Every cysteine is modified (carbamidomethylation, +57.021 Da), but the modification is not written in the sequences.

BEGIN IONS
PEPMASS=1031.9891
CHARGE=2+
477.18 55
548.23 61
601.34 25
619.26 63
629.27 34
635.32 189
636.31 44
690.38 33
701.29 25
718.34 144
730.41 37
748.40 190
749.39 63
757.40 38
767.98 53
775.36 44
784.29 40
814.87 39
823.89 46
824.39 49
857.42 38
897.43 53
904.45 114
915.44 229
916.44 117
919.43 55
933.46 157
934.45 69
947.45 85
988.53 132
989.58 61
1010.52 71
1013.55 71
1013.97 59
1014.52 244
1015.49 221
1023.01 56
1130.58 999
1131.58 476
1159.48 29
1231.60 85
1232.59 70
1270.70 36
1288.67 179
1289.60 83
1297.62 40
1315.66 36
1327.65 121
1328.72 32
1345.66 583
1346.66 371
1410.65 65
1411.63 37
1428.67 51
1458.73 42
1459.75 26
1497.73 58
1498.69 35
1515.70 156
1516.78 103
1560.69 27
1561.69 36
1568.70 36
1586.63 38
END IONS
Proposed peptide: VDAMMGIGGTPEGVISACAAR (0.99)
Chemical formula: C84H143N25O29S3
Monoisotopic mass: 2061.9646 Da
Cleavages seen: 10 of 20
Species: Acidithiobacillus caldus
Stretches of unproven order: V1-M4, M5-G6, P11-E12, G13-V14, S16-A17, C18-R21
Labelled peaks: {"y4": 477.18, "y6": 635.32, "y6+i": 636.31, "a7": 690.38, "b7": 718.34, "y7-H2O": 730.41, "y7": 748.40, "y7+i": 749.39, "b8-H2O": 757.40, "b8": 775.36, "y17^2": 823.89, "y9": 904.45, "b10-H2O": 915.44, "b10-H2O+i": 916.44, "b10": 933.46, "b10+i": 934.45, "precursor-H2O^2": 1023.01, "y11": 1130.58, "y11+i": 1131.58, "b12": 1159.48, "y12": 1231.60, "y12+i": 1232.59, "y13-H2O": 1270.70, "y13": 1288.67, "y13+i": 1289.60, "b14-H2O": 1297.62, "b14": 1315.66, "y14-H2O": 1327.65, "y14": 1345.66, "y14+i": 1346.66, "b15-H2O": 1410.65, "b15-H2O+i": 1411.63, "b15": 1428.67, "y15": 1458.73, "y15+i": 1459.75, "b16 or y16": 1515.70, "b17-H2O": 1568.70, "b17": 1586.63}

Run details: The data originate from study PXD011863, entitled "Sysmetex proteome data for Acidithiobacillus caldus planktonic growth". The biological source of the sample is Acidithiobacillus caldus. The sample: material: planktonic cells. The protease used was trypsin. The measurements were made on LTQ Orbitrap Elite. Fragments were measured at unit resolution, so match them within 0.5 m/z.